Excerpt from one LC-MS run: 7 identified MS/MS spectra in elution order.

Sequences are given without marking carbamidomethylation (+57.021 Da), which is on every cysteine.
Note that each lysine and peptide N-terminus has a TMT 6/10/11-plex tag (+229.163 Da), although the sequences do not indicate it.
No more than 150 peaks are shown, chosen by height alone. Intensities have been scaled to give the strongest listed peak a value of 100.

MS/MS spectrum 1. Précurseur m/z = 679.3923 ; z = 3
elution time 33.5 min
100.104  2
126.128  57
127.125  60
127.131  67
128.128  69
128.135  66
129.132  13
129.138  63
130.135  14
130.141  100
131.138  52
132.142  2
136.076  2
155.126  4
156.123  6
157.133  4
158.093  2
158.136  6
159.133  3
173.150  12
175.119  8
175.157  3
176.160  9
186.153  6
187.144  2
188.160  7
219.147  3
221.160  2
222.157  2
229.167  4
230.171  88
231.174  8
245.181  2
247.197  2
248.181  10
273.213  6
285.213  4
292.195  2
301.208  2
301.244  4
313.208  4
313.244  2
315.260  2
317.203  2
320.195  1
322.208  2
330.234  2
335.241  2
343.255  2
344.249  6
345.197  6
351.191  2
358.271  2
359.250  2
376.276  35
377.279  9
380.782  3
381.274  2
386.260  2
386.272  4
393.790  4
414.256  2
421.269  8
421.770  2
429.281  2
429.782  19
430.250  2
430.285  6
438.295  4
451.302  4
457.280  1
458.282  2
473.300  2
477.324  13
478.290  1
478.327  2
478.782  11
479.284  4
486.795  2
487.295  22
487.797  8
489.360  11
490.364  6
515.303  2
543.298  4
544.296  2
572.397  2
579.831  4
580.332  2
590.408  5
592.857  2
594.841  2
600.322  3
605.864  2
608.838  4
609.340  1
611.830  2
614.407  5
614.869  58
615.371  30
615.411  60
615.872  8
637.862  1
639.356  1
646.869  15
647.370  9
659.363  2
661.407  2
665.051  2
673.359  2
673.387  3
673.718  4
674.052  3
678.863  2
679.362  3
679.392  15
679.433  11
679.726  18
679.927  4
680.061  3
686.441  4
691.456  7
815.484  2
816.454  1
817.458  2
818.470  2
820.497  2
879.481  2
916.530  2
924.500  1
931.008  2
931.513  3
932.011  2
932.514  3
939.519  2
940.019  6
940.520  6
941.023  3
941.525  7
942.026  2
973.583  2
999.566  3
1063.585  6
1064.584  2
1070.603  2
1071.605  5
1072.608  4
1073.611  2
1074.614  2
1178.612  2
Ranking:
  RKDDNEETLTK: very strong
Annotated peaks: 126.128 (tag reporter) | 127.125 (tag reporter) | 127.131 (tag reporter) | 128.128 (tag reporter) | 128.135 (tag reporter) | 129.132 (tag reporter) | 129.138 (tag reporter) | 130.135 (tag reporter) | 130.141 (tag reporter) | 131.138 (tag reporter) | 132.142 (tag reporter+i) | 230.171 (intact tag) | 231.174 (intact tag+i) | 359.250 (y1-NH3) | 376.276 (y1) | 377.279 (y1+i) | 386.272 (b1) | 421.269 (b3-NH3^2) | 421.770 (b3-NH3^2+i) | 429.782 (b3^2) | 430.285 (b3^2+i) | 477.324 (y2) | 478.290 (b4-H2O^2) | 478.327 (y2+i) | 478.782 (b4-NH3^2) | 479.284 (b4-NH3^2+i) | 487.295 (b4^2) | 487.797 (b4^2+i) | 572.397 (y3-H2O) | 590.408 (y3) | 600.322 (b6-NH3^2) | 608.838 (b6^2) | 609.340 (b6^2+i) | 673.359 (b7^2) | 673.387 (p-H2O^3) | 673.718 (p-NH3^3) | 674.052 (p-NH3^3+i) | 679.392 (p^3) | 679.726 (p^3+i) | 680.061 (p^3+2i) | 691.456 (y4) | 820.497 (y5) | 932.514 (y6-NH3) | 973.583 (b4) | 1063.585 (y7) | 1064.584 (y7+i) | 1070.603 (b5-NH3) | 1178.612 (y8)

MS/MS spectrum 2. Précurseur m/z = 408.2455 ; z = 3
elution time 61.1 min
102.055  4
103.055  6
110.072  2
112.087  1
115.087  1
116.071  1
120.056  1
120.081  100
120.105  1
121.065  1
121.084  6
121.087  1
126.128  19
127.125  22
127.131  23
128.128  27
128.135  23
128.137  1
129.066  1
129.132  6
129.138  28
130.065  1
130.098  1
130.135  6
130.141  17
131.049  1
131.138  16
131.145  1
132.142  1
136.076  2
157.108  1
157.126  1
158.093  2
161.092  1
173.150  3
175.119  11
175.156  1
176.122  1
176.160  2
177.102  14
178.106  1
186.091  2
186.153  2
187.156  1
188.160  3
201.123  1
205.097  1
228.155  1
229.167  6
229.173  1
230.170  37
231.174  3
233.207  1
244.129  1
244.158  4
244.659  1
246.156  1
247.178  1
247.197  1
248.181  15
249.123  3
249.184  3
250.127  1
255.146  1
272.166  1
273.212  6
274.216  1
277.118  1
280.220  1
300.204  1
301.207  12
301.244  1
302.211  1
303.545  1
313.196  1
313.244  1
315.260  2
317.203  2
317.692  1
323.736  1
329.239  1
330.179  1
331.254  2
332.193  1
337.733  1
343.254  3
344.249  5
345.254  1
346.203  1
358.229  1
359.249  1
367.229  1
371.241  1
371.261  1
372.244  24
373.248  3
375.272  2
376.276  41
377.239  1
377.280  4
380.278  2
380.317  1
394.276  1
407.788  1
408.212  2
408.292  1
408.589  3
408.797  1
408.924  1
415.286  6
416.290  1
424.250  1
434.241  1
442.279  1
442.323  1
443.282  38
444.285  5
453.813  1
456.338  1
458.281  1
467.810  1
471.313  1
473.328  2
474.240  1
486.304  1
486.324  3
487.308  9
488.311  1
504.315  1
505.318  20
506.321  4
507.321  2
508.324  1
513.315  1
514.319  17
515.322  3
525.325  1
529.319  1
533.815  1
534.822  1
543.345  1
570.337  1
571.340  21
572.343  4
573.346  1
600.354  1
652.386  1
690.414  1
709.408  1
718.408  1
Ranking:
  AAAAGFEK: very strong
Annotated peaks: 102.055 (imm(E)) | 120.081 (imm(F)) | 121.084 (imm(F)+i) | 126.128 (tag reporter) | 127.125 (tag reporter) | 127.131 (tag reporter) | 128.128 (tag reporter) | 128.135 (tag reporter) | 128.137 (tag reporter) | 129.066 (internal AG) | 129.132 (tag reporter) | 129.138 (tag reporter) | 130.135 (tag reporter) | 130.141 (tag reporter) | 131.138 (tag reporter) | 131.145 (tag reporter) | 132.142 (tag reporter+i) | 177.102 (internal GF-CO) | 178.106 (internal GF-CO+i) | 205.097 (internal GF) | 230.170 (intact tag) | 231.174 (intact tag+i) | 244.158 (y2-H2O^2) | 244.659 (y2-H2O^2+i) | 249.123 (internal FE-CO) | 250.127 (internal FE-CO+i) | 273.212 (a1) | 274.216 (a1+i) | 277.118 (internal FE) | 301.207 (b1) | 302.211 (b1+i) | 317.692 (y3-H2O^2) | 344.249 (a2) | 345.254 (a2+i) | 346.203 (y4-H2O^2) | 359.249 (y1-NH3) | 372.244 (b2) | 373.248 (b2+i) | 376.276 (y1) | 377.280 (y1+i) | 415.286 (a3) | 416.290 (a3+i) | 443.282 (b3) | 444.285 (b3+i) | 486.324 (a4) | 487.308 (y2-H2O) | 488.311 (y2-H2O+i) | 505.318 (y2) | 506.321 (y2+i) | 507.321 (y2+2i) | 508.324 (y2+3i) | 514.319 (b4) | 515.322 (b4+i) | 543.345 (a5) | 571.340 (b5) | 572.343 (b5+i) | 573.346 (b5+2i) | 652.386 (y3) | 690.414 (a6) | 709.408 (y4) | 718.408 (b6)

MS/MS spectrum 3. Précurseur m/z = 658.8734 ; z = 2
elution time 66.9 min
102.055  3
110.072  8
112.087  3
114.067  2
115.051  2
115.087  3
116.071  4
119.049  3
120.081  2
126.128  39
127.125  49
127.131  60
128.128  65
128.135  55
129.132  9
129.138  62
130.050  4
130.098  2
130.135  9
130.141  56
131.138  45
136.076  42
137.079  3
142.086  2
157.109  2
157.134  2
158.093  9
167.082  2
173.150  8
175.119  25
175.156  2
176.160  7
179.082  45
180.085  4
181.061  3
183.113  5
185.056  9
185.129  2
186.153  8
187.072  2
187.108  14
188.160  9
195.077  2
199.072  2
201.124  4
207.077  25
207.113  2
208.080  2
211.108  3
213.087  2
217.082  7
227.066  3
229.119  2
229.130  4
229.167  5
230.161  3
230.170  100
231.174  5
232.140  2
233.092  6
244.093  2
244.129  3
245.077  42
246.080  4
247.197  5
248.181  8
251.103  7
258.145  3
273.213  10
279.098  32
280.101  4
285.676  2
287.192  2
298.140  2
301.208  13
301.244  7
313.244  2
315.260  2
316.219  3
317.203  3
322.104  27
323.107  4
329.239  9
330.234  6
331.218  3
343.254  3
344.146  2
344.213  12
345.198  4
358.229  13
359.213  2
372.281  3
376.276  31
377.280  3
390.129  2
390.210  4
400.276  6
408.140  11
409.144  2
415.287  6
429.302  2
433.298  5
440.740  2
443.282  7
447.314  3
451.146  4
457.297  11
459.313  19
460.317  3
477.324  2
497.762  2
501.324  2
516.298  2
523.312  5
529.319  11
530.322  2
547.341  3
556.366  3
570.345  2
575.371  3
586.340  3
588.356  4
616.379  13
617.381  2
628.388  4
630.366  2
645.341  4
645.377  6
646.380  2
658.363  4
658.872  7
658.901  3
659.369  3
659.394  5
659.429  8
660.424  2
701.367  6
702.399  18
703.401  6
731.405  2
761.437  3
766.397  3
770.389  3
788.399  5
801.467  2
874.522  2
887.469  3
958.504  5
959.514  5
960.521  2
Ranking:
  QVEDSVALAR: strong
Annotated peaks: 102.055 (imm(E)) | 112.087 (imm(R-NH3)) | 126.128 (tag reporter) | 127.125 (tag reporter) | 127.131 (tag reporter) | 128.128 (tag reporter) | 128.135 (tag reporter) | 129.132 (tag reporter) | 129.138 (tag reporter) | 130.135 (tag reporter) | 130.141 (tag reporter) | 131.138 (tag reporter) | 157.109 (y1-H2O) | 158.093 (y1-NH3) | 175.119 (y1) | 229.130 (y2-NH3) | 230.170 (intact tag) | 231.174 (intact tag+i) | 330.234 (a1) | 358.229 (b1) | 429.302 (a2) | 457.297 (b2) | 586.340 (b3) | 616.379 (y6) | 617.381 (y6+i) | 658.872 (p^2) | 659.369 (p^2+i) | 701.367 (b4) | 731.405 (y7) | 770.389 (b5-H2O) | 788.399 (b5) | 887.469 (b6) | 958.504 (b7) | 959.514 (y9) | 960.521 (y9+i)
Probable second peptide in the scan: AVEELNGK [z=2] - 376.276 (y1) | 400.276 (b2) | 433.298 (y2) | 529.319 (b3) | 547.341 (y3) | 658.363 (b4) | 660.424 (y4)

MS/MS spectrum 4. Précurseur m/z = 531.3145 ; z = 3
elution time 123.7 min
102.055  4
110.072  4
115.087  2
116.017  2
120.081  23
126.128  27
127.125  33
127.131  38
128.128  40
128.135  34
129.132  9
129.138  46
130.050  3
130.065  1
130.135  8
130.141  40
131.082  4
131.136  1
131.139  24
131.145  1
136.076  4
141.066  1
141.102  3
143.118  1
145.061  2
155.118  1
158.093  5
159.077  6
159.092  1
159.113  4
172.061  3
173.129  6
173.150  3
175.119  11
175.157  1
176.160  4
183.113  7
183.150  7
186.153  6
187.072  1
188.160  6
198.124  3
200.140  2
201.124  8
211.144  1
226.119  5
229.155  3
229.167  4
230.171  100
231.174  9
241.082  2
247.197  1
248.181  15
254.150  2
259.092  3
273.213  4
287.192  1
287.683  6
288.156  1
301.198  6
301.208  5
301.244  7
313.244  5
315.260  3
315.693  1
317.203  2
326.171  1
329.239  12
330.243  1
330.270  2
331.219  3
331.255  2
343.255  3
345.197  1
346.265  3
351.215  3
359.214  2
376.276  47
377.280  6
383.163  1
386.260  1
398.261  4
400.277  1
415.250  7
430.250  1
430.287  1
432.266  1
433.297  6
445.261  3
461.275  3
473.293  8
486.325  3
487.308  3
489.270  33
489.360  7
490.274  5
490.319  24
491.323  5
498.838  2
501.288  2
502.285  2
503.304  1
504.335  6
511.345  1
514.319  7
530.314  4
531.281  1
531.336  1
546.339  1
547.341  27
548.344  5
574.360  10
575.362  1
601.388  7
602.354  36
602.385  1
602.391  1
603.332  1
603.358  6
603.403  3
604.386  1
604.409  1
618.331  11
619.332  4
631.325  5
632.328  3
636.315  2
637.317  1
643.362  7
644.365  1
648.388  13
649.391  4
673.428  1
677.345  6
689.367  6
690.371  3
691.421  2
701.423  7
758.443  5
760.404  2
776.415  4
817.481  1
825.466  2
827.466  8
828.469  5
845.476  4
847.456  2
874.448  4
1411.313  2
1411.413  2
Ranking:
  VCIVGSVTGNK: very strong
Annotated peaks: 126.128 (tag reporter) | 127.125 (tag reporter) | 127.131 (tag reporter) | 128.128 (tag reporter) | 128.135 (tag reporter) | 129.132 (tag reporter) | 129.138 (tag reporter) | 130.135 (tag reporter) | 130.141 (tag reporter) | 131.136 (tag reporter) | 131.139 (tag reporter) | 131.145 (tag reporter) | 230.171 (intact tag) | 231.174 (intact tag+i) | 288.156 (internal SVT) | 301.244 (a1) | 315.693 (y4-H2O^2) | 329.239 (b1) | 330.243 (b1+i) | 376.276 (y1) | 377.280 (y1+i) | 461.275 (a2) | 473.293 (y2-NH3) | 489.270 (b2) | 490.274 (b2+i) | 490.319 (y2) | 491.323 (y2+i) | 547.341 (y3) | 548.344 (y3+i) | 574.360 (a3) | 575.362 (a3+i) | 602.354 (b3) | 648.388 (y4) | 649.391 (y4+i) | 673.428 (a4) | 701.423 (b4) | 758.443 (b5) | 817.481 (a6) | 827.466 (b6-H2O) | 828.469 (b6-H2O+i) | 845.476 (b6)

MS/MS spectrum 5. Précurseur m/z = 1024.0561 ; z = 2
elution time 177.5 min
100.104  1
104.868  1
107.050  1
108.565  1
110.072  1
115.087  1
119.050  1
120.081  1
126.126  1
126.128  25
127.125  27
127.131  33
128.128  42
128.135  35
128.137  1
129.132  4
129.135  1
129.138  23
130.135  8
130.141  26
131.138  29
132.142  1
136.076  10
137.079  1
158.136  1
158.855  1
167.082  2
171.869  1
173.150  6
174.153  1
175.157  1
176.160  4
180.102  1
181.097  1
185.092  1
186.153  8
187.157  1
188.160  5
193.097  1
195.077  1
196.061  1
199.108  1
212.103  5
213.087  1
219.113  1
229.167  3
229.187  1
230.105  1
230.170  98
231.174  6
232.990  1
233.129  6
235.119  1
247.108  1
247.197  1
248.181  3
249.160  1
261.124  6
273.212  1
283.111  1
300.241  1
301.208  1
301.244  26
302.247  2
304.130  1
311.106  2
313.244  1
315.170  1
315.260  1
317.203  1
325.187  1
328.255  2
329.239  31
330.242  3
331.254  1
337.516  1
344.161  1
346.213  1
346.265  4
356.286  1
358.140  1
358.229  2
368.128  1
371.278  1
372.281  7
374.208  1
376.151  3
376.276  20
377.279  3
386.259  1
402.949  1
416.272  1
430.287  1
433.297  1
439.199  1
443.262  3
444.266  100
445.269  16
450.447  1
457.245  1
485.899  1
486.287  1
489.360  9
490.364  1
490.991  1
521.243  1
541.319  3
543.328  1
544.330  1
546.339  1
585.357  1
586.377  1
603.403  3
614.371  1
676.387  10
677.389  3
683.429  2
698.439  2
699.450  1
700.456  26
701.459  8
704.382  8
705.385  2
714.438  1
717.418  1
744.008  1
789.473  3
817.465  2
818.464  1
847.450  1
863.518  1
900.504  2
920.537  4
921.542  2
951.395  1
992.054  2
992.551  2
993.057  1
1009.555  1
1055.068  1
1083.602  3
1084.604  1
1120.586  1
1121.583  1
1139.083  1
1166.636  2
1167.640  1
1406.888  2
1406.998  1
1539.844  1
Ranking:
  VDPYIM[Oxidation]YGYPNLK: very strong
Annotated peaks: 126.126 (tag reporter) | 126.128 (tag reporter) | 127.125 (tag reporter) | 127.131 (tag reporter) | 128.128 (tag reporter) | 128.135 (tag reporter) | 128.137 (tag reporter) | 129.132 (tag reporter) | 129.135 (tag reporter) | 129.138 (tag reporter) | 130.135 (tag reporter) | 130.141 (tag reporter) | 131.138 (tag reporter) | 132.142 (tag reporter+i) | 136.076 (imm(Y)) | 137.079 (imm(Y)+i) | 185.092 (internal DP-CO) | 212.103 (internal PN) | 213.087 (internal DP) | 230.170 (intact tag) | 231.174 (intact tag+i) | 233.129 (internal PY-CO) | 261.124 (internal PY) | 283.111 (internal M[Oxidation]Y-CO) | 301.244 (a1) | 302.247 (a1+i) | 311.106 (internal M[Oxidation]Y) | 325.187 (internal PNL) | 329.239 (b1) | 330.242 (b1+i) | 368.128 (internal M[Oxidation]YG) | 374.208 (internal PYI) | 376.151 (internal DPY) | 376.276 (y1) | 377.279 (y1+i) | 416.272 (a2) | 444.266 (b2) | 445.269 (b2+i) | 489.360 (y2) | 490.364 (y2+i) | 521.243 (internal PYIM[Oxidation]) | 541.319 (b3) | 586.377 (y3-NH3) | 603.403 (y3) | 676.387 (a4) | 677.389 (a4+i) | 683.429 (y4-NH3) | 700.456 (y4) | 701.459 (y4+i) | 704.382 (b4) | 705.385 (b4+i) | 789.473 (a5) | 817.465 (b5) | 818.464 (b5+i) | 863.518 (y5) | 900.504 (b6-CH4SO) | 920.537 (y6) | 921.542 (y6+i) | 992.054 (p-CH4SO^2) | 992.551 (p-CH4SO^2+i) | 993.057 (p-CH4SO^2+2i) | 1083.602 (y7) | 1084.604 (y7+i) | 1120.586 (b8-CH4SO) | 1121.583 (b8-CH4SO+i) | 1166.636 (y8-CH4SO) | 1167.640 (y8-CH4SO+i) | 1539.844 (y11-CH4SO)

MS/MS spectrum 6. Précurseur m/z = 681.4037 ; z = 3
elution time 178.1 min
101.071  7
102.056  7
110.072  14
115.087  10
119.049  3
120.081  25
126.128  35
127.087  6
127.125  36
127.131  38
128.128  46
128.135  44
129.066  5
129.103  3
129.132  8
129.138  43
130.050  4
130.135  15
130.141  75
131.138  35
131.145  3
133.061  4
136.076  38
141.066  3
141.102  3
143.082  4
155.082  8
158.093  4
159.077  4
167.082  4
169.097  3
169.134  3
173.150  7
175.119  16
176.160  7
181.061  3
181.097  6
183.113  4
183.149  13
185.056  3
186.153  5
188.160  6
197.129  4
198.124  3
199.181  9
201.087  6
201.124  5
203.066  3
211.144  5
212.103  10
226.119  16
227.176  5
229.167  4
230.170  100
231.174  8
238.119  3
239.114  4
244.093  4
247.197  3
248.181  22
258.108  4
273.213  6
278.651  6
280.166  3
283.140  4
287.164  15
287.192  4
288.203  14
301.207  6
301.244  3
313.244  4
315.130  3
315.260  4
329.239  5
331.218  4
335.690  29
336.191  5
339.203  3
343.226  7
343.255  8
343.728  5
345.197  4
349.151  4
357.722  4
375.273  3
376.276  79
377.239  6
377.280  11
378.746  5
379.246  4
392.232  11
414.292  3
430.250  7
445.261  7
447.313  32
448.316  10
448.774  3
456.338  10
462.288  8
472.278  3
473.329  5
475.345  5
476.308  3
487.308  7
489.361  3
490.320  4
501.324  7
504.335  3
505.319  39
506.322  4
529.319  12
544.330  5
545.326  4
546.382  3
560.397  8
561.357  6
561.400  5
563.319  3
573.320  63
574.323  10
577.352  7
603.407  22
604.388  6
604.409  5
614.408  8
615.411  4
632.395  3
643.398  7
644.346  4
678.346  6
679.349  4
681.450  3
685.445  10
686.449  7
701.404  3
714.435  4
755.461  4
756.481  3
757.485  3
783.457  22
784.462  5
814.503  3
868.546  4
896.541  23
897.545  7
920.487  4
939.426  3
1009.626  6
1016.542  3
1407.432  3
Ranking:
  TNQPLLIISDNVEK: very strong
Annotated peaks: 101.071 (imm(Q)) | 102.056 (imm(E)) | 126.128 (tag reporter) | 127.125 (tag reporter) | 127.131 (tag reporter) | 128.128 (tag reporter) | 128.135 (tag reporter) | 129.132 (tag reporter) | 129.138 (tag reporter) | 130.135 (tag reporter) | 130.141 (tag reporter) | 131.138 (tag reporter) | 131.145 (tag reporter) | 230.170 (intact tag) | 231.174 (intact tag+i) | 331.218 (b1) | 339.203 (internal QPL) | 376.276 (y1) | 377.280 (y1+i) | 445.261 (b2) | 487.308 (y2-H2O) | 505.319 (y2) | 506.322 (y2+i) | 545.326 (a3) | 573.320 (b3) | 574.323 (b3+i) | 604.388 (y3) | 701.404 (y4-NH3) | 755.461 (a5) | 783.457 (b5) | 784.462 (b5+i) | 868.546 (a6) | 896.541 (b6) | 897.545 (b6+i) | 920.487 (y6) | 1009.626 (b7) | 1016.542 (y7-NH3)

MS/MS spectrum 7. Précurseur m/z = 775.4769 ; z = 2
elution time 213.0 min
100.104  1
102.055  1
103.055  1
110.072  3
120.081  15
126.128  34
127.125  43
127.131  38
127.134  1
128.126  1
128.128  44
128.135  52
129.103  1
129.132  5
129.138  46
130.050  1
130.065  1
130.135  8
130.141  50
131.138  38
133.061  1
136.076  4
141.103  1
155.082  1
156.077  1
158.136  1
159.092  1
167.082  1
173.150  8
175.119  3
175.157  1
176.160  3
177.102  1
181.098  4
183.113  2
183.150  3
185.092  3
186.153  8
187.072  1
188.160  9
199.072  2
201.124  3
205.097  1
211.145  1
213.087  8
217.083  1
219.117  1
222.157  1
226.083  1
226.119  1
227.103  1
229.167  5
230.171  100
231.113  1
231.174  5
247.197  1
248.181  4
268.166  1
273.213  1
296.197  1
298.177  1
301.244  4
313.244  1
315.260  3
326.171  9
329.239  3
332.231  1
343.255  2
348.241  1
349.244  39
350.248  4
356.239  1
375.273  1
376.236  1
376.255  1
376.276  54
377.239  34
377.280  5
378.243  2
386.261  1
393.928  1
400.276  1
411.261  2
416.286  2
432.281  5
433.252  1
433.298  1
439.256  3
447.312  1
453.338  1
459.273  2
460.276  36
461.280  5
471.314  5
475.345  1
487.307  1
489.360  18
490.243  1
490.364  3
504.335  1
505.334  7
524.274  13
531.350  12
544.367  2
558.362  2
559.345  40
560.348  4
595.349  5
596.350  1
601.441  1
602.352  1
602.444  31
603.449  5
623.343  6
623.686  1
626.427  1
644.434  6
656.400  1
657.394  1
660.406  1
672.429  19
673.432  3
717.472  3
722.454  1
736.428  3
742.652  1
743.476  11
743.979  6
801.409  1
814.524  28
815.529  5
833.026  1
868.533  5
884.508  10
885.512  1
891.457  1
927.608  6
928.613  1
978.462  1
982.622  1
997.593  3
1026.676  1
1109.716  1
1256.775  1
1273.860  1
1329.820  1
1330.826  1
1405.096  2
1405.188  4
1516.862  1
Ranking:
  FM[Oxidation]VLPDILK: very strong
Annotated peaks: 120.081 (imm(F)) | 126.128 (tag reporter) | 127.125 (tag reporter) | 127.131 (tag reporter) | 127.134 (tag reporter) | 128.126 (tag reporter) | 128.128 (tag reporter) | 128.135 (tag reporter) | 129.132 (tag reporter) | 129.138 (tag reporter) | 130.135 (tag reporter) | 130.141 (tag reporter) | 131.138 (tag reporter) | 183.150 (internal LP-CO) | 185.092 (internal PD-CO) | 211.145 (internal LP) | 213.087 (internal PD) | 230.171 (intact tag) | 231.174 (intact tag+i) | 326.171 (internal LPD) | 349.244 (a1) | 350.248 (a1+i) | 376.276 (y1) | 377.239 (b1) | 377.280 (y1+i) | 378.243 (b1+i) | 439.256 (internal LPDI) | 460.276 (b2-CH4SO) | 461.280 (b2-CH4SO+i) | 489.360 (y2) | 490.364 (y2+i) | 505.334 (y7-NH3^2) | 524.274 (b2) | 559.345 (b3-CH4SO) | 560.348 (b3-CH4SO+i) | 595.349 (a3) | 596.350 (a3+i) | 602.444 (y3) | 603.449 (y3+i) | 623.343 (b3) | 672.429 (b4-CH4SO) | 673.432 (b4-CH4SO+i) | 717.472 (y4) | 736.428 (b4) | 743.476 (p-CH4SO^2) | 743.979 (p-CH4SO^2+i) | 814.524 (y5) | 815.529 (y5+i) | 884.508 (b6-CH4SO) | 885.512 (b6-CH4SO+i) | 927.608 (y6) | 928.613 (y6+i) | 997.593 (b7-CH4SO) | 1026.676 (y7) | 1109.716 (y8-CH4SO)

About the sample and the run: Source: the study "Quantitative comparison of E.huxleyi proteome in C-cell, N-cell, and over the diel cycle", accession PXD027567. Taxonomy: Emiliania huxleyi. Cells sonicated in SDS buffer, FASP/on-filter tryptic digest, TMT labelling, C18 desalting; nanoLC (EASY-nLC 1000, C18, 4 h gradient) on Q Exactive HF. Proteolysis was carried out with trypsin. MS/MS on Q Exactive HF, fragmentation by HCD.